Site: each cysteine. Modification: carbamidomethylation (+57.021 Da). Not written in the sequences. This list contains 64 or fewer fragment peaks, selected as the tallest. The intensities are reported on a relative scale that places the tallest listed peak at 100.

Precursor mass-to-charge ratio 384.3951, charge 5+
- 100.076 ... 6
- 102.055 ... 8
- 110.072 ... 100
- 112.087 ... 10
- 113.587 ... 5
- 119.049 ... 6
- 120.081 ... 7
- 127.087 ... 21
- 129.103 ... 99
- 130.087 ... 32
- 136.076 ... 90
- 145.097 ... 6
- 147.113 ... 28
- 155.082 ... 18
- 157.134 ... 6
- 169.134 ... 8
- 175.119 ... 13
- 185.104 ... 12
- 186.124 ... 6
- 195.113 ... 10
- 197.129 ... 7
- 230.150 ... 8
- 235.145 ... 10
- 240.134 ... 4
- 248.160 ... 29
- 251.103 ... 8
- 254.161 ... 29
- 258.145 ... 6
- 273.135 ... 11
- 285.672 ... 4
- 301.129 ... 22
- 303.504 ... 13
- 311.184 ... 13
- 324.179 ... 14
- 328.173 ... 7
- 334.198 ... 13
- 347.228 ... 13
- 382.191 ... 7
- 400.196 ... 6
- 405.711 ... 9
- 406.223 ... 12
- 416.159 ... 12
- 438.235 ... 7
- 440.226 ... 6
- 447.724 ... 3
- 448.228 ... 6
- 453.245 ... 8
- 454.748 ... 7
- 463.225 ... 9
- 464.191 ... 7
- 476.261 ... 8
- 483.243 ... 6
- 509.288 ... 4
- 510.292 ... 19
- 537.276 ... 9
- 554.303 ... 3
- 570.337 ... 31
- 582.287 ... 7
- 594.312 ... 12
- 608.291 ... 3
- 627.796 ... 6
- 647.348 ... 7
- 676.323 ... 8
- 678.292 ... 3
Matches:
#1 GPRPGEKDGVDYHYVTK (99%)
Formula: C85H128N24O27; Mass error: +0.5 ppm; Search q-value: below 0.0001; Protein match: guanylate kinase (NCU06300, Q7SAD0); Species: Neurospora crassa
Fragment assignments: [(102.055, "imm E"), (110.072, "imm H"), (112.087, "imm R-NH3"), (127.087, "a2"), (129.103, "y1-H2O"), (130.087, "y1-NH3"), (136.076, "imm Y"), (147.113, "y1"), (155.082, "b2"), (230.150, "y2-H2O"), (240.134, "int. EK-H2O"), (248.160, "y2"), (254.161, "int. PR"), (258.145, "int. EK"), (273.135, "int. YH-CO"), (301.129, "int. YH"), (311.184, "b3"), (324.179, "y5 2+"), (347.228, "y3"), (400.196, "int. HYV"), (405.711, "y6 2+"), (416.159, "int. DYH"), (440.226, "int. RPGE"), (447.724, "b9 2+"), (448.228, "b5-NH3"), (463.225, "y7 2+"), (464.191, "int. YHY"), (510.292, "y4"), (537.276, "int. PRPGE"), (627.796, "b12-NH3 2+"), (647.348, "y5")]

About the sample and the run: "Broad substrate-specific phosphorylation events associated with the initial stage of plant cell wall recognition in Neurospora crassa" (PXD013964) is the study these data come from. Organism: Neurospora crassa. The sample: strain: FGSC 2489; genotype: wild type; medium: Vogel's salts, pre-grown on 2% sucrose; treatment: D-galacturonic acid + L-rhamnose; dose: 1 mM each; time: 2 minute. Protease for the digest: trypsin. Instrument of acquisition: Q Exactive.